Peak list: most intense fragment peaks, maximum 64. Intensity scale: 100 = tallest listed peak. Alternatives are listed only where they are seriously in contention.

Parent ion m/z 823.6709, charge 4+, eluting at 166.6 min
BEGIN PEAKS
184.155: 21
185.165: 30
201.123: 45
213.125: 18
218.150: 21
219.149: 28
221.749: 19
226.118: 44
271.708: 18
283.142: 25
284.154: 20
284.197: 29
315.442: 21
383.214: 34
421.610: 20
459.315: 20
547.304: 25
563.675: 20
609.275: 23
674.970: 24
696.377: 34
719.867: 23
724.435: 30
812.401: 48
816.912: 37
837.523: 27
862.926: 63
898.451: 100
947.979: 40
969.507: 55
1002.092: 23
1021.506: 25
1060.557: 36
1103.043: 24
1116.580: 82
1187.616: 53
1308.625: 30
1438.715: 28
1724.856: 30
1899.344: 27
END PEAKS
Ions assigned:
| m/z | ion |
|---|---|
| 201.123 | internal LS |
| 283.142 | y5-H2O++ |
| 284.197 | b3 |
| 383.214 | y3 |
| 696.377 | y6 |
| 719.867 | y14++ |
| 812.401 | y16++ |
| 862.926 | y17++ |
| 898.451 | y18++ |
| 947.979 | y19++ |
| 969.507 | y9 |
| 1021.506 | y20++ |
| 1103.043 | y21++ |
| 1116.580 | y10 |
| 1187.616 | y11 |
| 1438.715 | y14 |
| 1724.856 | y17 |
Sequences that fit:
- AVLSPANTGYLYFVATGQGGHAFATTLAEHAR (0.90)
PTMs: none | Calculated monoisotopic mass: 3290.6473 Da | Mass error: +2.2 ppm | Share of listed intensity explained: 56% | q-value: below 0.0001 | Taxon: Chlorobaculum tepidum | Observed mass: 3290.654 Da
Probable co-eluting peptide: IVAAQQLLPQVTM[Oxidation]DDAVLTDIAK/3 at m/z 823.78, with y2 218.150, y5 547.304, b7 724.435, b8 837.523, y10 1060.557

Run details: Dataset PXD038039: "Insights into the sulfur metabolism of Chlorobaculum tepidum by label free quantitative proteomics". The biological material was derived from Chlorobaculum tepidum TLS. Sample details: material: whole cell lysate; time: 40 hours post incubation. Digested with trypsin. Fragmented by HCD.